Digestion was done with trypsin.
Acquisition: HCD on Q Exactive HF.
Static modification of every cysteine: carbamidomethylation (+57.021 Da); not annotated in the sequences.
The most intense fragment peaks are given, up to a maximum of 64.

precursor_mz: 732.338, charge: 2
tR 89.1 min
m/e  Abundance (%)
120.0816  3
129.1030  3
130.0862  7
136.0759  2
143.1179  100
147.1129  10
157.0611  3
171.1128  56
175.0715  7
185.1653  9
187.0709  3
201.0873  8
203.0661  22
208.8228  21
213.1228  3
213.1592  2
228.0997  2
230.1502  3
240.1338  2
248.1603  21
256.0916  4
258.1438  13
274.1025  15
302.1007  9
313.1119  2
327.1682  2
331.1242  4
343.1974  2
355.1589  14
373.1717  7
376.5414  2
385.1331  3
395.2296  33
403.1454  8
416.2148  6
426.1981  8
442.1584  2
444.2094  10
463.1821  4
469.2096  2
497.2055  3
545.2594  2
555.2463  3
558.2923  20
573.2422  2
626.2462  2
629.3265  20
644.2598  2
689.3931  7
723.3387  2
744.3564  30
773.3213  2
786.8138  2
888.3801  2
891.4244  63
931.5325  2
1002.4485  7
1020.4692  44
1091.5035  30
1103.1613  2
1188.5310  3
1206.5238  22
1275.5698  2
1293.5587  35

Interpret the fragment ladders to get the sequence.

Precursor at m/z 732.338 and 2+, hence neutral mass 1462.661 Da.

For the y series, read from the C-terminus and start from water plus a proton (19.018):
y1 147.1129: +128.0951 = K
y2 248.1603: +101.0474 = T
y3 395.2296: +147.0693 = F
y4 558.2923: +163.0627 = Y
y5 629.3265: +71.0342 = A
y6 744.3564: +115.0299 = D
y7 891.4244: +147.0680 = F
y8 1020.4692: +129.0448 = E
y9 1091.5035: +71.0343 = A
y10 1206.5238: +115.0203 = D
y11 1293.5587: +87.0349 = S
How far from the last y ion to MH+? 170.11 = a gap that fits A + V, or G + L/I (order open)

Take a proton (1.007) as the start and read the b series from the N-terminus:
b2 171.1128: +170.1055 = a gap that fits A + V, or G + L/I (order open)
b3 258.1438: +87.0310 = S
b4 373.1717: +115.0279 = D
b5 444.2094: +71.0377 = A

Partial sequence: [gap 170.1055]SDAEFDAYFTK.

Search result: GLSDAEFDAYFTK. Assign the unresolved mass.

170.1055 Da is GL, whose residues add up to 170.106.
Whole peptide: calculated 1462.662 Da, measured 1462.661.

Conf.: 99%
Fragment annotation: {"y1": 147.1129, "y2": 248.1603, "y3": 395.2296, "y4": 558.2923, "y5": 629.3265, "y6": 744.3564, "y7": 891.4244, "y8": 1020.4692, "y9": 1091.5035, "y10": 1206.5238, "y11": 1293.5587, "b2": 171.1128, "b3": 258.1438, "b4": 373.1717, "b5": 444.2094, "y1-H2O": 129.1030, "y1-NH3": 130.0862, "y8-H2O": 1002.4485, "y10-H2O": 1188.5310, "b3-H2O": 240.1338, "b4-H2O": 355.1589, "b5-H2O": 426.1981, "b6-H2O": 555.2463, "b9-H2O": 888.3801, "a2": 143.1179, "a3": 230.1502, "a5": 416.2148, "p-H2O^2": 723.3387, "int(SD-CO)": 175.0715, "int(DA)": 187.0709, "int(AE)": 201.0873, "int(SD)": 203.0661, "int(SDA-H2O)": 256.0916, "int(SDA)": 274.1025, "int(SDAE)": 403.1454, "int(DAEF)": 463.1821, "int(FDAY)": 497.2055, "imm F": 120.0816, "imm Y": 136.0759}